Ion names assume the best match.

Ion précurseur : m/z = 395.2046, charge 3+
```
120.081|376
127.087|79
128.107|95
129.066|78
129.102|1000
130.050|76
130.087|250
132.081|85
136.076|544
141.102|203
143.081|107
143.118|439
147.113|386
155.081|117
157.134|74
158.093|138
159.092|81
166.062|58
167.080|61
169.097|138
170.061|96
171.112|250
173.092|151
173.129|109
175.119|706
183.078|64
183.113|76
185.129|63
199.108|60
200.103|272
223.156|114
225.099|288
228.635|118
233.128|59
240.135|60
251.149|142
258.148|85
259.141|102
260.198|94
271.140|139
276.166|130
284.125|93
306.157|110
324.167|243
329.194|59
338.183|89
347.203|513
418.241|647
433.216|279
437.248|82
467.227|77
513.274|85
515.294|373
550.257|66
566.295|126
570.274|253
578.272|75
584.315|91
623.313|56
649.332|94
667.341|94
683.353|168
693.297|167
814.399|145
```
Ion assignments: y1 = 175.119, y5 = 433.216, y6 = 570.274, y7 = 683.353, y8 = 814.399, b2 = 171.112, y1-NH3 = 158.093, a2 = 143.118, internal AAQ = 271.140
Shortlist:
1. VAAQMLHGGGSR, probability 99%
PTMs: none
Formula: C48H82N18O15S
Theoretical neutral mass: 1182.5928 Da
Precursor error: -0.7 ppm
Matched intensity: 22%
Bond coverage: 6 of 11

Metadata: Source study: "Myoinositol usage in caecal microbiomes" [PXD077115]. Species: Gallus gallus. Recorded for this sample: material: enrichment culture cell pellet from caecal digesta; treatment: 13C-labelled myo-inositol, 1 mM; dose: 1 mM; time: 8 hour incubation; medium: anaerobic minimal medium, 39 °C. Proteolysis: trypsin. Acquisition details: instrument Q Exactive HF, fragmentation HCD.